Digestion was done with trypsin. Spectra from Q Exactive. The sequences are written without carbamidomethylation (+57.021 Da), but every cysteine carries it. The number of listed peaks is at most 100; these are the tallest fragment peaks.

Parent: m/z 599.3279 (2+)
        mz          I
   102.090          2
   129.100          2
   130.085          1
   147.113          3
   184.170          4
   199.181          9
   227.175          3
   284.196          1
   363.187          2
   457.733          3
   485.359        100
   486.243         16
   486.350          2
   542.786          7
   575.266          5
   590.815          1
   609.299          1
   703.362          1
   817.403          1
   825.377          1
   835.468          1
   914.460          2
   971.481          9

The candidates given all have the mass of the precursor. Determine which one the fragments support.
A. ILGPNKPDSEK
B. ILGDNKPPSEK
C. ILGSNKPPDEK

Option A, ILGPNKPDSEK.

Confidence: 99%
Assigned peaks:
147.113  y1
363.187  y3
575.266  y5
703.362  y6
817.403  y7
914.460  y8
457.733  y8^2
971.481  y9
486.243  y9^2
542.786  y10^2
227.175  b2
284.196  b3
835.468  b8
130.085  y1-NH3
199.181  a2
590.815  p-NH3^2